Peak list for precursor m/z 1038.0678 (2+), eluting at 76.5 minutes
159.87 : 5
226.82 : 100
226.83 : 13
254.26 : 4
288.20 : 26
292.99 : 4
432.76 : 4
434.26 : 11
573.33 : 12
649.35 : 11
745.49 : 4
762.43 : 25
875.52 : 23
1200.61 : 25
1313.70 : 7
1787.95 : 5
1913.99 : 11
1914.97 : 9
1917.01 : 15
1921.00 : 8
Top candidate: [+304.2071]-ESGALLPASSVGEGLDLR
Certainty: 0.90
Calculated mass: 2074.1231 Da
Organism: Bdellovibrio bacteriovorus
Observed mass: 2074.121 Da
Order not fixed by the main ion series: S2-A4, P7-E13, G14-D16, L17-R18
What each peak is: 288.20 (y2), 434.26 (b1), 573.33 (y5), 649.35 (b4), 762.43 (b5), 875.52 (b6), 1200.61 (y12), 1313.70 (y13)

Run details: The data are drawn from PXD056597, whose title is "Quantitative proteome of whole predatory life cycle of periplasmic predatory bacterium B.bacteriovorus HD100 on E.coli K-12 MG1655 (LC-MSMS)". The sample is from Bdellovibrio bacteriovorus HD100. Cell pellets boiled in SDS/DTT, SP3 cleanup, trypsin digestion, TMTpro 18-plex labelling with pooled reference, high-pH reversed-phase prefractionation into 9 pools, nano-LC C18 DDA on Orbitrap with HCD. Conditions of this sample: strain: HD100 and K-12 MG1655; material: cell pellet; genotype: wild type; medium: Ca/HEPES buffer. Digest: trypsin. The instrument used was Orbitrap Fusion Lumos.